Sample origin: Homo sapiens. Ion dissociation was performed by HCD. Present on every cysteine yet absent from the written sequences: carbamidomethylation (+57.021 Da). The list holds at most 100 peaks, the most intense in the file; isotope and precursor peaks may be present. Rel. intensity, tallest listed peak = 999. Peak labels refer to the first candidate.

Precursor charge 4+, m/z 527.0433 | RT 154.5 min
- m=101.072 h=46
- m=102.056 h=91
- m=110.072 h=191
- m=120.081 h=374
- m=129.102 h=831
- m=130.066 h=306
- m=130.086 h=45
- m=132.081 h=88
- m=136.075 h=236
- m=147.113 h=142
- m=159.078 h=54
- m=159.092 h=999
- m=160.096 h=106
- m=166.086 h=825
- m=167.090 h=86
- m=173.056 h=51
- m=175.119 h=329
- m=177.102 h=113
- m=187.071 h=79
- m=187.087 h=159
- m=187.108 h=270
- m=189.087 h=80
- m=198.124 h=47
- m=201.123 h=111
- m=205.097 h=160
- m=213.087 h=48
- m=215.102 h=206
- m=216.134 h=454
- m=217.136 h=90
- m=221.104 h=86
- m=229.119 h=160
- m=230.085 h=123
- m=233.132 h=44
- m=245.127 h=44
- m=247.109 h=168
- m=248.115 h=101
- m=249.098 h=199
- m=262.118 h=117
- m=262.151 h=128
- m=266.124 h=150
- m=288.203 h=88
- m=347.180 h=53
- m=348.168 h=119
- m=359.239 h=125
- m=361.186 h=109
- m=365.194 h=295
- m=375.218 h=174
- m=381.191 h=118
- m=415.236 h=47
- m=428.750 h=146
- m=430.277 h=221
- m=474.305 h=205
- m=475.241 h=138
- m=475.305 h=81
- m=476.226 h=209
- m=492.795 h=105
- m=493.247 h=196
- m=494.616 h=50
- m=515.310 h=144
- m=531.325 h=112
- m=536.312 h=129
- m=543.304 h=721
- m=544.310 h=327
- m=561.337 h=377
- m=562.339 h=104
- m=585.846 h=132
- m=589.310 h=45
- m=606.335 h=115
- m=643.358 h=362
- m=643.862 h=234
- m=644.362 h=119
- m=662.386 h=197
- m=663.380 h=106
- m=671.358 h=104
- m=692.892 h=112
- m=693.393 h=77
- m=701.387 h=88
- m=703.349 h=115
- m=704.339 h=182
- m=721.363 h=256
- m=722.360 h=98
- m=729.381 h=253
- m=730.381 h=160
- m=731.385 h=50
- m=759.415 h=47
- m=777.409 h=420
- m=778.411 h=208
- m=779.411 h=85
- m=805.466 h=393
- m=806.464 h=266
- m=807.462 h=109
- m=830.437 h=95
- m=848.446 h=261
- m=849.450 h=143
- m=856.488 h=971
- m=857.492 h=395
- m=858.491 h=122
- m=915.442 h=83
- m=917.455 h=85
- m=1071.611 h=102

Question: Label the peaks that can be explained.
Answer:
- 175.12: y1 +R
- 288.20: y2 +L
- 359.24: y3 +A
- 430.28: y4 +A
- 531.33: y5 +T
- 856.49: y8 +PDL
- 428.75: y8^2+
- 492.80: y9^2+ +K
- 1071.61: y10 +S
- 536.31: y10^2+
- 585.85: y11^2+ +V
- 643.36: y12^2+ +D
- 692.89: y13^2+ +V
- 266.12: b2 +QH
- 365.19: b3 +V
- 493.25: b4 +Q
- 606.34: b5 +I
- 721.36: b6 +D
- 361.19: b6^2+
- 249.10: b2-17
- 347.18: b3-18
- 348.17: b3-17
- 475.24: b4-18
- 476.23: b4-17
- 589.31: b5-17
- 703.35: b6-18
- 704.34: b6-17
- 917.46: b8-18
- 101.07: a1
- 110.07: immonium H
- 643.86: y12^2+ M+1
- 644.36: y12^2+ M+2
- 693.39: y13^2+ M+1
- 722.36: b6 M+1
- 857.49: y8 M+1
- 858.49: y8 M+2

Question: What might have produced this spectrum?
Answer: QHVQIDVDVSKPDLTAALR
Posterior probability: 99%
Could also be: n/a

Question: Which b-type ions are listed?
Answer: b2, b3, b4, b5 and b6.